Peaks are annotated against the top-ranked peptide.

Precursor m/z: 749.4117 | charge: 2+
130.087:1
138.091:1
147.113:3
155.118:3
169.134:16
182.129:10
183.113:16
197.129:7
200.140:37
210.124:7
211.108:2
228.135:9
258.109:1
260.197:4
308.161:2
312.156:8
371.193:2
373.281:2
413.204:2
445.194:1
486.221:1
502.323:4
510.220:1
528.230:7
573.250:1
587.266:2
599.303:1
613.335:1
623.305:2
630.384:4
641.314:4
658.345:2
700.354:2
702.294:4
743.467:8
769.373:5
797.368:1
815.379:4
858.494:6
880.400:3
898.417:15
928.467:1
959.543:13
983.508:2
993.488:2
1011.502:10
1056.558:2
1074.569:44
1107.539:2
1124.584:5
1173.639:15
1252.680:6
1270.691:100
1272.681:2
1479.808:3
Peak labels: y1-NH3 at 130.09, y1 at 147.11, VP-CO internal at 169.13, VP internal at 197.13, a2 at 200.14, b2-H2O at 210.12, b2-NH3 at 211.11, b2 at 228.14, QE internal at 258.11, y2 at 260.20, b3-NH3 at 308.16, PVD internal at 312.16, LQE internal at 371.19, y3 at 373.28, PVDT internal at 413.20, DTDL internal at 445.19, DLQE internal at 486.22, y4 at 502.32, PVDTD internal at 528.23, b6-NH3 at 623.31, y5 at 630.38, PVDTDL internal at 641.31, y6 at 743.47, y7 at 858.49, y8 at 959.54, y9-H2O at 1056.56, y9 at 1074.57, b10-H2O at 1107.54, y10 at 1173.64, y11-H2O at 1252.68, y11 at 1270.69
Likeliest peptide: QVPVDTDLQEIIK
Confidence: 0.99
Modifications: none | Precursor error: +0.1 ppm | Explained intensity: 77% | Cleavages seen: 11 of 12 | Measured neutral mass: 1496.809 Da | Residues whose order the peaks leave open: Q1-V2

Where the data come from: Organisms in this study: Spodoptera frugiperda and Trichoplusia ni. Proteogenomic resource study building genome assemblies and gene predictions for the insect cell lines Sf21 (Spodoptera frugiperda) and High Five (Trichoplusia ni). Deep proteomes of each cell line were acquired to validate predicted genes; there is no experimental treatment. Sample details: strain: High Five; material: cells; extract: tryptic peptides, high pH reversed-phase prefractionated; method: MaxQuant Andromeda peak list, HCD FTMS. Proteolytic enzyme: trypsin. Fragment peaks have been charge-reduced to 1+ wherever their charge could be determined.